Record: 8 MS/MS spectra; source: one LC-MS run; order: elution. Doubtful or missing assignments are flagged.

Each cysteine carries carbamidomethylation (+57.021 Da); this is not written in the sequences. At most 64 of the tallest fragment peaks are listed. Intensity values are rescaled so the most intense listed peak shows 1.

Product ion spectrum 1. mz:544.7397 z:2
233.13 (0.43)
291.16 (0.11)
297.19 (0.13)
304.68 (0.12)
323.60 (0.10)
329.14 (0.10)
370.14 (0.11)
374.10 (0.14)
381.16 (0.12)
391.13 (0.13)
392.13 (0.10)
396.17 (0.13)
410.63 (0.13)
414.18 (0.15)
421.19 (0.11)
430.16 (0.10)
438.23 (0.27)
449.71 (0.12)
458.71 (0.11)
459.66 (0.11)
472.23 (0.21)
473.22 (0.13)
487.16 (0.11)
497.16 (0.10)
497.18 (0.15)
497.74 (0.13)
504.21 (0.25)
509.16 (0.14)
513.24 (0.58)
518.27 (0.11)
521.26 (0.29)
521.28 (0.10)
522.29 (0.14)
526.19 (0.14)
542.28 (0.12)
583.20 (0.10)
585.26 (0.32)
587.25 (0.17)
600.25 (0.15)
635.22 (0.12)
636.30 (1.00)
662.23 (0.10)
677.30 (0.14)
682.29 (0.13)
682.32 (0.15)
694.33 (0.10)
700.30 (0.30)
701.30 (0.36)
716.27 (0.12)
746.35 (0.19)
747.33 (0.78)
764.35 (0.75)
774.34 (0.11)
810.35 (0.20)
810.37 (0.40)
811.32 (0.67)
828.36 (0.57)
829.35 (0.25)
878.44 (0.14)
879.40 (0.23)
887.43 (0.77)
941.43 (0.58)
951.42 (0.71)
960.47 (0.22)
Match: M(+15.99)IQDM(+15.99)FSGK
Probability correct: 0.99
Also possible: nothing close
Mods: oxidation on M1 and oxidation on M5
Observed mass: 1087.465 Da
Order taken from the database: S7-K9
What each peak is:
a2+ 233.13
y3+ 291.16
int QDM(+15.99) 391.13
y4+ 438.23
b4+ 504.21
y5+ 585.26
b5-CH4SO+ 587.25
y6-CH4SO+ 636.30
y6-H2O+ 682.29
y6+ 700.30
y7-CH4SO+ 764.35
y7-H2O+ 810.35
y7-NH3+ 811.32
y7+ 828.36
y8+ 941.43

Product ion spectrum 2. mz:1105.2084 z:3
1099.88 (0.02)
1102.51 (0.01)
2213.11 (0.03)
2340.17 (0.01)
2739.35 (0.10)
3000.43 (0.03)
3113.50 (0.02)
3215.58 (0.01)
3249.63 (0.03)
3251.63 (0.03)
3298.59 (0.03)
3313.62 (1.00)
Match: VTINM(+15.99)PSSQQPQTITAETTQADLRPDQQAK
Probability correct: 0.60
Also possible: nothing close
Observed mass: 3312.603 Da
What each peak is:
b10+ 1102.51
y21+ 2340.17
y25+ 2739.35
y27+ 3000.43
y28+ 3113.50
precursor+ 3313.62

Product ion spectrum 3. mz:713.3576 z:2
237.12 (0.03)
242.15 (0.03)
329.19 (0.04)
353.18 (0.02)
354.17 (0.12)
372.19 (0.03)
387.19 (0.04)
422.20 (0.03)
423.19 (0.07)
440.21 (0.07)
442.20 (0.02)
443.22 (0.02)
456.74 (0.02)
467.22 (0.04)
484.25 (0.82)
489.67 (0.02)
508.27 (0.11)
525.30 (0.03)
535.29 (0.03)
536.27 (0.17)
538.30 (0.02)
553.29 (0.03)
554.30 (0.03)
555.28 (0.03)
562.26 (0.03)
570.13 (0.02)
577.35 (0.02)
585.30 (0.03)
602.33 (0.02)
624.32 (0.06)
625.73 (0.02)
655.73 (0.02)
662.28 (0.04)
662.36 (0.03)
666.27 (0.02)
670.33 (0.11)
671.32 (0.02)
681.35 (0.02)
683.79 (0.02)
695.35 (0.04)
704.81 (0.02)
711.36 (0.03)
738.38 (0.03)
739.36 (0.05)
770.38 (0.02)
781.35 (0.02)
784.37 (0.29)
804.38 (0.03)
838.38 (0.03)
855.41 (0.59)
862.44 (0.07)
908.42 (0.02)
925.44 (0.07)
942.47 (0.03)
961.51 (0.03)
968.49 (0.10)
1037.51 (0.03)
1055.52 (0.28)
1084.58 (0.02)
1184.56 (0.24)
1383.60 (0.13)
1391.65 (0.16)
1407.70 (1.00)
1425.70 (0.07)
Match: QLESIANWPPDR
Probability correct: 0.99
Also possible: nothing close
Mods: none
Observed mass: 1424.701 Da
Order taken from the database: Q1-L2, P10-R12
What each peak is:
b2+ 242.15
b3-H2O+ 353.18
b3-NH3+ 354.17
y3+ 387.19
b4-H2O+ 440.21
y4-NH3+ 467.22
y4+ 484.25
b5-H2O+ 553.29
y5+ 670.33
b7-H2O+ 738.38
b7-NH3+ 739.36
y6+ 784.37
y7-NH3+ 838.38
y7+ 855.41
b8-NH3+ 925.44
b8+ 942.47
y8+ 968.49
y9-H2O+ 1037.51
y9+ 1055.52
y10+ 1184.56
precursor+ 1425.70

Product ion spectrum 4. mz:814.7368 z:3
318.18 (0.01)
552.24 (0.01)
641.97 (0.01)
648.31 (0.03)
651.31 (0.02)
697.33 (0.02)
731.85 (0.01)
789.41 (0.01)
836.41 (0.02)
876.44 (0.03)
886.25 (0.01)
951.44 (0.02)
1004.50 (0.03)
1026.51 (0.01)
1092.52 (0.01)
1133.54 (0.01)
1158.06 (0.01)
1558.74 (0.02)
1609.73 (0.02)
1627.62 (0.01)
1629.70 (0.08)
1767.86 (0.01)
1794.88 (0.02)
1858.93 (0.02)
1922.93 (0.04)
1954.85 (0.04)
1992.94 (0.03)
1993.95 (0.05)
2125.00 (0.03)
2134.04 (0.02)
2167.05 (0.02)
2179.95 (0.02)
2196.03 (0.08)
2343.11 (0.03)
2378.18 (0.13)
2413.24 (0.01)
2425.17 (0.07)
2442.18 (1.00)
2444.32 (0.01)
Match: VFAMAHNLVAM(+15.99)QSQHICEAIR
Probability correct: 0.90
Also possible: nothing close
Mods: oxidation on M11
Observed mass: 2441.189 Da
Order taken from the database: H6-N7, V9-S13, Q14-I16, C17-R21
What each peak is:
b3+ 318.18
y5+ 648.31
y14++ 836.41
y8+ 1026.51
y13+ 1558.74
y15-H2O+ 1767.86
b16+ 1794.88
y16-CH4SO+ 1858.93
y16+ 1922.93
y17+ 1993.95
y18+ 2125.00
y19+ 2196.03
y20+ 2343.11
precursor+ 2442.18

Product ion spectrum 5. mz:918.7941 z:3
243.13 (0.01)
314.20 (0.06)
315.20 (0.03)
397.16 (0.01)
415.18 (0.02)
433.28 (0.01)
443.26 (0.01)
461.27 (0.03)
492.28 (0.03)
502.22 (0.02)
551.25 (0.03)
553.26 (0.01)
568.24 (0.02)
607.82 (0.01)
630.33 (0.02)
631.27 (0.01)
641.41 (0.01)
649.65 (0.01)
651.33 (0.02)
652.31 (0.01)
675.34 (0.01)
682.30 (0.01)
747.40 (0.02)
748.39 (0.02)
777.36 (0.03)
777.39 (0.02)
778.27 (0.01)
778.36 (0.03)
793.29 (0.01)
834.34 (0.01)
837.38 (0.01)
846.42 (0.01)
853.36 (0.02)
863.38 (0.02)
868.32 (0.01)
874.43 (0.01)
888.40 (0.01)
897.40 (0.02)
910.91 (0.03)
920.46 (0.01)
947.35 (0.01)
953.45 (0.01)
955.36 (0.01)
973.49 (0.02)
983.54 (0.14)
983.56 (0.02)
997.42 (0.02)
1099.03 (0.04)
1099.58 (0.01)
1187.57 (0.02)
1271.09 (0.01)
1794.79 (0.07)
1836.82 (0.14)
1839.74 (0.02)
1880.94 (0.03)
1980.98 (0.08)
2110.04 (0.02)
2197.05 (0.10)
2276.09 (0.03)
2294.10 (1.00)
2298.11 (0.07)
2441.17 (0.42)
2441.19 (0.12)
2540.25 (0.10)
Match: TLVFPSETSTSYVEMVPQKPLNMR
Probability correct: 0.90
Also possible: nothing close
Mods: none
Observed mass: 2753.360 Da
Order taken from the database: T1-L2, T8-T10, S11-V16, P17-K19, P20-R24
What each peak is:
b3+ 314.20
a4+ 433.28
b4-H2O+ 443.26
b4+ 461.27
y8++ 492.28
y5+ 630.33
y14++ 846.42
y8+ 983.54
y19++ 1099.03
y17+ 1980.98
y18+ 2110.04
y19+ 2197.05
y20-H2O+ 2276.09
y20+ 2294.10
y21+ 2441.19
y22+ 2540.25

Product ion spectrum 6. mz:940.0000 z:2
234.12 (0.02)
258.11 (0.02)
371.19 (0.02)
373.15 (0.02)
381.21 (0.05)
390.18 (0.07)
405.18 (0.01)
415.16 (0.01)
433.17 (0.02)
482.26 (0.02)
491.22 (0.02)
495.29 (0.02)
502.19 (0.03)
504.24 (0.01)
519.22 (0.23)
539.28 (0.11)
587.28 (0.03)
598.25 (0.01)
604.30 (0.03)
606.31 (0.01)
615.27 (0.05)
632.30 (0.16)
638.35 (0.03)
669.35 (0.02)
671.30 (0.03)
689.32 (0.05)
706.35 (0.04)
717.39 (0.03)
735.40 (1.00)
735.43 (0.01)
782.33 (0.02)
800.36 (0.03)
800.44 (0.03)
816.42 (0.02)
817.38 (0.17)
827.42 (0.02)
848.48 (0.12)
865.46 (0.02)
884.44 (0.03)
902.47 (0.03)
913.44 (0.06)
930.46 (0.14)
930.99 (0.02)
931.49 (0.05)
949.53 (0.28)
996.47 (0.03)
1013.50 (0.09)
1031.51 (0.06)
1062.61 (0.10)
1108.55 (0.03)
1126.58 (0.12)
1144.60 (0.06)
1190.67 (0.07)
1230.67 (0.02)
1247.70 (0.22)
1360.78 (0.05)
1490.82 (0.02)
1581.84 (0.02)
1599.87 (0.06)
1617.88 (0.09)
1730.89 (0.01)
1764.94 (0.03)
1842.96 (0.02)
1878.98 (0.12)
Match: NFQELGQITIPVGTFSK
Probability correct: 0.99
Also possible: nothing close
Mods: none
Observed mass: 1877.985 Da
Order taken from the database: F15-K17
What each peak is:
a2+ 234.12
int QE 258.11
int QEL 371.19
b3-NH3+ 373.15
y3+ 381.21
b3+ 390.18
int FQE 405.18
y4+ 482.26
a4+ 491.22
b4-NH3+ 502.19
b4+ 519.22
y5+ 539.28
a5+ 604.30
b5-NH3+ 615.27
b5+ 632.30
y6+ 638.35
b6+ 689.32
y7-H2O+ 717.39
y7+ 735.40
b7-NH3+ 800.36
y15-H2O++ 800.44
b7+ 817.38
y8+ 848.48
a8+ 902.47
b8-NH3+ 913.44
b8+ 930.46
precursor-H2O++ 930.99
precursor-NH3++ 931.49
y9+ 949.53
b9-H2O+ 1013.50
b9+ 1031.51
y10+ 1062.61
b10-H2O+ 1126.58
b10+ 1144.60
y11+ 1190.67
y12-NH3+ 1230.67
y12+ 1247.70
y13+ 1360.78
y15-H2O+ 1599.87
y15+ 1617.88
y16+ 1764.94
precursor+ 1878.98

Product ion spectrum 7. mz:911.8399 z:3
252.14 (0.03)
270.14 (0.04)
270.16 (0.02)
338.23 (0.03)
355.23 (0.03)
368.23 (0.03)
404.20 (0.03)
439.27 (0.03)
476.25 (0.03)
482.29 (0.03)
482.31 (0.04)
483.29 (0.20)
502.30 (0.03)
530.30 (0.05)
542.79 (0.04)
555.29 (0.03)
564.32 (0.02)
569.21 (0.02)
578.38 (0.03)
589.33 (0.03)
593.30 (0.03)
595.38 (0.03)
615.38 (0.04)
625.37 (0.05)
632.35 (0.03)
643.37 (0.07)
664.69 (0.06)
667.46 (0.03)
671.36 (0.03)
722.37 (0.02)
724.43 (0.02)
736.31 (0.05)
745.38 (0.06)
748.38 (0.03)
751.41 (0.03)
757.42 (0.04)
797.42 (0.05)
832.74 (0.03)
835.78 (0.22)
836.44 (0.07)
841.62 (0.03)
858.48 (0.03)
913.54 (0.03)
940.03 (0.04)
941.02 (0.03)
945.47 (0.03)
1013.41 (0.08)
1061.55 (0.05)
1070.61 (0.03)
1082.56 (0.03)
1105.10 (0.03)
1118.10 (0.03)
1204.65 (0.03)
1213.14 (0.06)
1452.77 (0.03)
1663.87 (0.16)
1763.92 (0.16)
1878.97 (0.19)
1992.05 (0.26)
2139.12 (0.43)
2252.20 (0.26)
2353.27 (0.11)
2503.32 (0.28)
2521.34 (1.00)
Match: VLPATIFLNTPNLASVSLHNNQLTR
Probability correct: 0.90
Also possible: nothing close
Mods: none
Observed mass: 2732.498 Da
Order taken from the database: V1-L2, P3-A4, N9-T10, P11-N12, L13-V16, S17-H19, N20-R25
What each peak is:
int PAT 270.14
b5+ 482.29
int PATIF 530.30
b6+ 595.38
int PATIFL 643.37
b7-H2O+ 724.43
y6+ 745.38
y19-NH3++ 1061.55
b10+ 1070.61
y9+ 1082.56
y20-NH3++ 1118.10
y13+ 1452.77
y15+ 1663.87
y17+ 1878.97
y18+ 1992.05
y19+ 2139.12
y20+ 2252.20
y21+ 2353.27
y23-H2O+ 2503.32
y23+ 2521.34

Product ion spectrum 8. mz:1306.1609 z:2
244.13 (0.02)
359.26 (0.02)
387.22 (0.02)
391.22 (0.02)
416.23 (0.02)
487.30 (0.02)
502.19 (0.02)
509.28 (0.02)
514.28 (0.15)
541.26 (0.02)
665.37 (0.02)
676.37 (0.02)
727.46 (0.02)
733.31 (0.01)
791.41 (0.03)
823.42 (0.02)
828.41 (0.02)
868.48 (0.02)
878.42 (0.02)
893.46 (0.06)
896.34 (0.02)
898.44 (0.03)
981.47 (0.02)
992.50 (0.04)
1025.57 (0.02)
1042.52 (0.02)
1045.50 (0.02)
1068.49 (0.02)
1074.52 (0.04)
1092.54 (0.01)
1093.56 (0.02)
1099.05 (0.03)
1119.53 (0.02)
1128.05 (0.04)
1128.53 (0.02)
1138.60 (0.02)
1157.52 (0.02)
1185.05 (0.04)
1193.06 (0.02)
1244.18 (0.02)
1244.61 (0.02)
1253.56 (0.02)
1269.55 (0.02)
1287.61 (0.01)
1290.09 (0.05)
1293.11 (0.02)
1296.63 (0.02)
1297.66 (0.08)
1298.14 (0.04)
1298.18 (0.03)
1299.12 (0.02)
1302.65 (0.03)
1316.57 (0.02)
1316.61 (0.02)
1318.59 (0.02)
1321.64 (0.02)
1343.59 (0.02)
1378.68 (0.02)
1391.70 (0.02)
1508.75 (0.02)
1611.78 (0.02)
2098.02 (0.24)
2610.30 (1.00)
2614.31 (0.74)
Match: SDLVVPDEYFLLQTVESWITEK
Probability correct: 0.60
Also possible: nothing close
Observed mass: 2610.307 Da
What each peak is:
b5+ 514.28
y5+ 676.37
y9+ 1092.54
y18++ 1099.05
precursor-NH3++ 1297.66
b12+ 1391.70
y17+ 2098.02

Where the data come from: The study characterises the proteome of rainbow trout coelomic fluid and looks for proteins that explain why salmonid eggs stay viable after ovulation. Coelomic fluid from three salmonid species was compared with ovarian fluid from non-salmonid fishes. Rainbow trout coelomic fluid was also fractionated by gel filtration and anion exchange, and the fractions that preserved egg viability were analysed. The peptides come from proteins digested with trypsin. Instrument: timsTOF Pro.